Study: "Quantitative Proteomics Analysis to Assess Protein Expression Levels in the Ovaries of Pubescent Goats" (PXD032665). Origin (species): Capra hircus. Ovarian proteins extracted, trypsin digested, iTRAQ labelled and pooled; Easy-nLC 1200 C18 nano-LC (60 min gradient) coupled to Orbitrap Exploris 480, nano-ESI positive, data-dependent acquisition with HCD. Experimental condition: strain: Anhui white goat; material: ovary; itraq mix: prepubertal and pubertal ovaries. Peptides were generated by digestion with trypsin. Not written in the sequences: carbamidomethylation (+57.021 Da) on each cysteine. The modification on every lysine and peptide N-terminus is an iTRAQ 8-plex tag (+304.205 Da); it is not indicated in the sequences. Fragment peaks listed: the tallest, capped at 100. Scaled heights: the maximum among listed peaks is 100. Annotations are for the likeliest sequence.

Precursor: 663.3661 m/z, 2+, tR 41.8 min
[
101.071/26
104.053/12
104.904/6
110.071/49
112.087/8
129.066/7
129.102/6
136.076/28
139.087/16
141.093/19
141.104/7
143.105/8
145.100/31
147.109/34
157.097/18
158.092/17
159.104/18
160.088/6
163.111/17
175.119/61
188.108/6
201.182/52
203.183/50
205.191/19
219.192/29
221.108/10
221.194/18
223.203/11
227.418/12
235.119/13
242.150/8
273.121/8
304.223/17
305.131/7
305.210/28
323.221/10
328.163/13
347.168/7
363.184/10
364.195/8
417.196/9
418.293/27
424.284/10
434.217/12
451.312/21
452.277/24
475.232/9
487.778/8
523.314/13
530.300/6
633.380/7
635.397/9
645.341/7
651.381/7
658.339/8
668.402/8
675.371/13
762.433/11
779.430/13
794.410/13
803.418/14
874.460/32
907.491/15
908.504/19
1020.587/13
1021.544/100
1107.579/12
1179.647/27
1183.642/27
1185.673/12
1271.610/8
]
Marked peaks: y1 +R (175.119), y3 +GM (363.184), y4 +A (434.217), y6 +QI (675.371), y7 +Q (803.418), y8 +A (874.460), b1 +F (452.277), b2 +A (523.314), b3 +Q (651.381), b4 +Q (779.430), b7 +IAG (1020.587), y1-NH3 (158.092), y4-NH3 (417.196), y6-NH3 (658.339), a1 (424.284), int IAG (242.150), int AQQ (328.163), immonium Q (101.071), immonium M (104.053), immonium R-NH3 (112.087), intact tag (305.210)
Call: FAQQIAGMR
Confidence: 99%
Other candidates: nothing close
Monoisotopic mass: 1324.7228 Da; Precursor mass error: -3.9 ppm; Explained intensity: 28%; Measured neutral mass: 1324.718 Da